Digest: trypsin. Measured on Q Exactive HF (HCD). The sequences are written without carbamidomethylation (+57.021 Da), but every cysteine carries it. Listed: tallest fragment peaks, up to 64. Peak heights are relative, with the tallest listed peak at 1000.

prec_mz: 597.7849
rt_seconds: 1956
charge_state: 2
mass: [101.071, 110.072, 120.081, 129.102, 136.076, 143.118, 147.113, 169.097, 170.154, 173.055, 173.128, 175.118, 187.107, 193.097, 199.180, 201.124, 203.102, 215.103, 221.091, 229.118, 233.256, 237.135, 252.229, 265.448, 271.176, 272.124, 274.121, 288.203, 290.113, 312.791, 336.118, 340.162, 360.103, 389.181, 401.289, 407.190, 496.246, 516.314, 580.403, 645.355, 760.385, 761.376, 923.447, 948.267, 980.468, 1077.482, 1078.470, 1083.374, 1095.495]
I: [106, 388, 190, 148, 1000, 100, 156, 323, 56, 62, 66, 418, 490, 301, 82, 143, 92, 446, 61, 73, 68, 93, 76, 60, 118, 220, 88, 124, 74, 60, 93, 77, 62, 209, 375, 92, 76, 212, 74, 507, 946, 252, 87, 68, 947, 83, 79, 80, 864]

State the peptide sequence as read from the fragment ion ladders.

Precursor m/z = 597.7849, charge = 2+, neutral mass = 1193.555 Da.

Start at 19.018 (water plus a proton) and follow the y series from the C-terminus:
y1 175.118: +156.100 = R
y2 288.203: +113.085 = L/I
y3 401.289: +113.086 = L/I
y4 516.314: +115.025 = D
y5 645.355: +129.041 = E
y6 760.385: +115.030 = D
y7 923.447: +163.062 = Y
y8 980.468: +57.021 = G
y9 1095.495: +115.027 = D
Gap between the last y ion and the whole peptide (MH+): 99.07 = V

The b-ion series, read from the N-terminus, with a start of 1.007 (one proton):
b2 215.103: +214.096 = possibly D + V
b3 272.124: +57.021 = G

Peptide match VDGYDEDILR; calc. mass 1193.556 Da. These steps cannot tell L from I.

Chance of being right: 99%
Fragment annotation:
136.076: imm Y
980.468: y8
760.385: y6
1095.495: y9
645.355: y5
187.107: a2
215.103: b2
175.118: y1
401.289: y3
193.097: int(GY-CO)
272.124: b3
516.314: y4
201.124: int(DI-CO)
288.203: y2
271.176: y2-NH3
336.118: int(DGY)
923.447: y7
1077.482: y9-H2O
1078.470: y9-NH3
229.118: int(DI)
173.055: int(DG)
360.103: int(DED)
221.091: int(GY)